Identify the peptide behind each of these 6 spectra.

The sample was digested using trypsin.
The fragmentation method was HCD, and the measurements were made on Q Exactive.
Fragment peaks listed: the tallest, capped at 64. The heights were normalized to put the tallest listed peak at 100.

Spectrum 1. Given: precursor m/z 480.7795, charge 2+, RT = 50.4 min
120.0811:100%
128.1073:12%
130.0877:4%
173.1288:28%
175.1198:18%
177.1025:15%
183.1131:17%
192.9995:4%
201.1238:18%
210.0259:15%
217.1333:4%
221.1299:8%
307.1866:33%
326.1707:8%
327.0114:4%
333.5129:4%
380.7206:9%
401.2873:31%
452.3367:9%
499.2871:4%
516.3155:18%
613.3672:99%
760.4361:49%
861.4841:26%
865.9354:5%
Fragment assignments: y1 +R 175.1198, y3 +II 401.2873, y4 +D 516.3155, y5 +P 613.3672, y5(2+) 307.1866, y6 +F 760.4361, y6(2+) 380.7206, y7 +T 861.4841, b2 +VT 201.1238, y4-NH3 499.2871, b2-H2O 183.1131, a2 173.1288, internal PDI 326.1707, Imm-F 120.0811
ID: VTFPDIIR, probability 99%
Molecular formula: C45H73N11O12
Precursor mass error: +0.4 ppm
Source protein: Signal transducer and activator of transcription 1-alpha/beta (STAT1, P42224)
Measured neutral mass: 959.544 Da
Specificity: one end was not made by the enzyme

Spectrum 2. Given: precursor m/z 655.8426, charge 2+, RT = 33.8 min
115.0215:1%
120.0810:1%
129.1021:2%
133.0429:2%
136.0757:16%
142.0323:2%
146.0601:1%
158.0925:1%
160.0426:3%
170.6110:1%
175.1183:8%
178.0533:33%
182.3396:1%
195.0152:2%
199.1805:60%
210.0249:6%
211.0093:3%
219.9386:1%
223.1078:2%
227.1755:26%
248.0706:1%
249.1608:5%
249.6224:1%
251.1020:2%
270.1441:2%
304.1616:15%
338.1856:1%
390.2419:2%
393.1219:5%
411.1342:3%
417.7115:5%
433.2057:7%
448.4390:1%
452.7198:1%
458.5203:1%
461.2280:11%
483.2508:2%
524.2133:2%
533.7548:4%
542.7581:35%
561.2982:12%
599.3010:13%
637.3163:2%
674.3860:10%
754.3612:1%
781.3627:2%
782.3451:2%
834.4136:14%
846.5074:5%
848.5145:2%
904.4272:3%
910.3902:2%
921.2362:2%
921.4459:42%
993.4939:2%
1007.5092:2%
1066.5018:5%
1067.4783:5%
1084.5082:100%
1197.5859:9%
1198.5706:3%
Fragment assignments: y1 +R 175.1183, y2 +E 304.1616, y3 +E 433.2057, y4 +K 561.2982, y5 +L 674.3860, y6 +C[+57.0215] 834.4136, y6(2+) 417.7115, y7 +S 921.4459, y7(2+) 461.2280, y8 +Y 1084.5082, y8(2+) 542.7581, y9 +I 1197.5859, y9(2+) 599.3010, b2 +II 227.1755, b3 +Y 390.2419, y1-NH3 158.0925, y7-NH3 904.4272, y7-NH3(2+) 452.7198, y8-H2O 1066.5018, y8-NH3 1067.4783, y8-H2O(2+) 533.7548, a2 199.1805, internal YS-CO 223.1078, internal SC[+57.0215] 248.0706, internal YS 251.1020, internal YSC[+57.0215]-H2O 393.1219, internal YSC[+57.0215] 411.1342, internal IYSC[+57.0215] 524.2133, Imm-C(cam) 133.0429, Imm-Y 136.0757
ID: IIYSC[+57.0215]LKEER, probability 99%
Molecular formula: C57H95N15O18S
Precursor mass error: +0.5 ppm
Source protein: Signal transducer and activator of transcription 1-alpha/beta (STAT1, P42224)
Measured neutral mass: 1309.671 Da
Specificity: one end was not made by the enzyme

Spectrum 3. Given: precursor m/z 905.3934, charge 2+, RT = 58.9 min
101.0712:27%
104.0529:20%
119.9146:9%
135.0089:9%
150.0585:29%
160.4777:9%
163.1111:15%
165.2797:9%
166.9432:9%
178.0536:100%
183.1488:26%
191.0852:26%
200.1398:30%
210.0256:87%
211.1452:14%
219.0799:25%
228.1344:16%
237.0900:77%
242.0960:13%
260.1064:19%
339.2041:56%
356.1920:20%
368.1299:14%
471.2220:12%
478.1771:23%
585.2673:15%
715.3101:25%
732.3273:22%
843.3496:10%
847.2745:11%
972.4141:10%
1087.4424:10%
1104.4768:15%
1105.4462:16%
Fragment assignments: y1 +M 150.0585, y2 +S 237.0900, y3 +M 368.1299, b2 +NL 228.1344, b3 +Q 356.1920, b4 +D 471.2220, b5 +N 585.2673, b6 +F 732.3273, b9 +QED 1104.4768, y2-H2O 219.0799, y4-H2O 478.1771, b6-NH3 715.3101, b7-NH3 843.3496, b8-NH3 972.4141, b9-NH3 1087.4424, a2 200.1398, internal PI-CO 183.1488, internal PI 211.1452, internal QM 260.1064, internal PIQ 339.2041, Imm-Q 101.0712, Imm-M 104.0529
ID: NLQDNFQEDPIQMSM, probability 99%
Molecular formula: C75H116N20O28S2
Precursor mass error: +0.7 ppm
Source protein: Signal transducer and activator of transcription 1-alpha/beta (STAT1, P42224)
Measured neutral mass: 1808.772 Da
Specificity: one end was not made by the enzyme

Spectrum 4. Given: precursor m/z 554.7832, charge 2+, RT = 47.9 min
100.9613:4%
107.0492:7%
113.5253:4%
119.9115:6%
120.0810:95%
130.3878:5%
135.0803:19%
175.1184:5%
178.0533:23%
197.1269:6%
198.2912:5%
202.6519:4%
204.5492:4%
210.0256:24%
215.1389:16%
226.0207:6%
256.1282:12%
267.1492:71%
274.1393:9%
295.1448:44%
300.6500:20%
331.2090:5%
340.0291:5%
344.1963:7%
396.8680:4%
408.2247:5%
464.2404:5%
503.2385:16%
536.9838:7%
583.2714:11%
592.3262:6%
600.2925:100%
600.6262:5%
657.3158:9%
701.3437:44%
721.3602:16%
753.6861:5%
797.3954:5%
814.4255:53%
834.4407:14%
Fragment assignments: y1 +R 175.1184, y4 +PC[+57.0215]A 503.2385, y5 +P 600.2925, y5(2+) 300.6500, y6 +T 701.3437, y7 +L 814.4255, b2 +FF 295.1448, b3 +L 408.2247, y5-NH3 583.2714, y7-NH3 797.3954, a2 267.1492, internal LT-H2O 197.1269, internal LT 215.1389, Imm-F 120.0810
ID: FFLTPPC[+57.0215]AR, probability 99%
Molecular formula: C52H77N13O12S
Precursor mass error: -1.5 ppm
Source protein: Signal transducer and activator of transcription 1-alpha/beta (STAT1, P42224)
Measured neutral mass: 1107.552 Da
Specificity: one end was not made by the enzyme

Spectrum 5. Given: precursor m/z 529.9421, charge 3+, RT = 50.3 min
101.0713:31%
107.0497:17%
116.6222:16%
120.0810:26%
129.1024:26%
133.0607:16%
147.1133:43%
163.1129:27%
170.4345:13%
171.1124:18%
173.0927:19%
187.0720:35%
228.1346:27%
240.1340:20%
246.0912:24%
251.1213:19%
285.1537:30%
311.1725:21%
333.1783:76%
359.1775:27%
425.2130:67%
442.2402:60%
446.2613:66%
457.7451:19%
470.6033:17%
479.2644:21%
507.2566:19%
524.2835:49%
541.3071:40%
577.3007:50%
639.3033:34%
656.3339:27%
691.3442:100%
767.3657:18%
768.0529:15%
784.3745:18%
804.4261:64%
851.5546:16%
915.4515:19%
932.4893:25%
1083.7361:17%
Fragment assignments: y1 +K 147.1133, y3 +GE 333.1783, y4 +L 446.2613, y5 +M 577.3007, y6 +N 691.3442, y7 +L 804.4261, y8 +Q 932.4893, b4 442.2402, b5 +V 541.3071, b6 +D 656.3339, y1-H2O 129.1024, y8-NH3 915.4515, y8-H2O(2+) 457.7451, b3-NH3 311.1725, b4-NH3 425.2130, b5-NH3 524.2835, b6-NH3 639.3033, b7-NH3 767.3657, internal GL 171.1124, internal GE 187.0720, internal LN 228.1346, internal NM 246.0912, internal GLN 285.1537, internal LNM 359.1775, Imm-Q 101.0713
ID: R[+0.9840]GLNVDQLNMLGEK, probability 95%
Molecular formula: C66H114N20O23S
Precursor mass error: -2.6 ppm
Source protein: Signal transducer and activator of transcription 1-alpha/beta (STAT1, P42224)
Measured neutral mass: 1586.804 Da

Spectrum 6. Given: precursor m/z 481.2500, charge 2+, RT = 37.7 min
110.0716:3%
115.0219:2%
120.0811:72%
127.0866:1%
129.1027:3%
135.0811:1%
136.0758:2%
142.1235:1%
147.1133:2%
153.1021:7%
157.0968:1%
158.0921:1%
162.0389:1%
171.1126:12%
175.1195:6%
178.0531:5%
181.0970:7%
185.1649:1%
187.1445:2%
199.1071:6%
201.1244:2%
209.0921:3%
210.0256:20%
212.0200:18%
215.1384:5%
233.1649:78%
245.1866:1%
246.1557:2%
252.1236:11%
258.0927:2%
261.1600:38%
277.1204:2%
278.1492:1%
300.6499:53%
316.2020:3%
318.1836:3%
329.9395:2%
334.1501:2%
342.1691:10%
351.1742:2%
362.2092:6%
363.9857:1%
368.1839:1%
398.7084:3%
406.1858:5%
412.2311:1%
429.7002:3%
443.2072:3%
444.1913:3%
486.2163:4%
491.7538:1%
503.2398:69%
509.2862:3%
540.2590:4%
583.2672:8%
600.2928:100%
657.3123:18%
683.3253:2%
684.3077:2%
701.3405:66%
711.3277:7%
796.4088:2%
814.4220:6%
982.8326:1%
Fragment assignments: y1 +R 175.1195, y2 +A 246.1557, y3 +C[+57.0215] 406.1858, y4 +P 503.2398, y4(2+) 252.1236, y5 +P 600.2928, y5(2+) 300.6499, y6 +T 701.3405, y6(2+) 351.1742, y7 +L 814.4220, b2 +FL 261.1600, b3 +T 362.2092, y1-NH3 158.0921, y4-NH3 486.2163, y5-NH3 583.2672, y6-H2O 683.3253, y6-NH3 684.3077, y6-H2O(2+) 342.1691, y7-H2O 796.4088, y7-H2O(2+) 398.7084, a2 233.1649, internal TP-CO 171.1126, internal TP-H2O 181.0970, internal LT-CO 187.1445, internal TP 199.1071, internal LT 215.1384, internal PC[+57.0215] 258.0927, Imm-F 120.0811
ID: FLTPPC[+57.0215]AR, probability 99%
Molecular formula: C43H68N12O11S
Precursor mass error: +0.3 ppm
Source protein: Signal transducer and activator of transcription 1-alpha/beta (STAT1, P42224)
Measured neutral mass: 960.485 Da
Specificity: one end was not made by the enzyme